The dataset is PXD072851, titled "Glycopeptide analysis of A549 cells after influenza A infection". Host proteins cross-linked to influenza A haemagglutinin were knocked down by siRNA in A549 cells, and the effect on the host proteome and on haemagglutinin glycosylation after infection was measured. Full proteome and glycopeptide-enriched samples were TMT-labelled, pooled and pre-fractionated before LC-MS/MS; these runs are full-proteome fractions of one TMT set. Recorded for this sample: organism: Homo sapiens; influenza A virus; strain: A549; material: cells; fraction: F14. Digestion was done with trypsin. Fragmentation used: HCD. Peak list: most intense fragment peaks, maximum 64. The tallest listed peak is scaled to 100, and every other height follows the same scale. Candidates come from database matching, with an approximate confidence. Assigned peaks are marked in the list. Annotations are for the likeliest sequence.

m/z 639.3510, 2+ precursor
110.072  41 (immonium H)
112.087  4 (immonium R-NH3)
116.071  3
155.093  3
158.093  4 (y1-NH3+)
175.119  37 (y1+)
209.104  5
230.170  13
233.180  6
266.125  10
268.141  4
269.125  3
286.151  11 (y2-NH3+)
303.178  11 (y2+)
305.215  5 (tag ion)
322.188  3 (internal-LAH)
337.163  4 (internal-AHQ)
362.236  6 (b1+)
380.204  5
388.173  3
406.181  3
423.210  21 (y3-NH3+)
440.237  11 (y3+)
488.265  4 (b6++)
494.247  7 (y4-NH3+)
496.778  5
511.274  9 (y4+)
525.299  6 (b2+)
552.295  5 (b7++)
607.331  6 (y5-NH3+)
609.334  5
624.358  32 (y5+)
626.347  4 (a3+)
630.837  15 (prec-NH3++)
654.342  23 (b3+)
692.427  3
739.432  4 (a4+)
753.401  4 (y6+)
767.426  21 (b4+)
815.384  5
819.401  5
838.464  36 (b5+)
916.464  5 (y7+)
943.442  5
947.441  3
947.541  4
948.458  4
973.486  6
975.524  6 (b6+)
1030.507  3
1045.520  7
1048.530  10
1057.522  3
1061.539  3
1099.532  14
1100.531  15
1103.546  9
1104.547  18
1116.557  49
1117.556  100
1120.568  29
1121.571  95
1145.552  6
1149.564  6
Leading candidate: [TMTpro]-GYELAHQR
Est. probability: 99%
Modified residues: a TMTpro tag on the N-terminus
Molecular formula: C50[13C]7H89N15[15N]2O16
Explained intensity: 42%
Precursor neutral mass: 1276.687 Da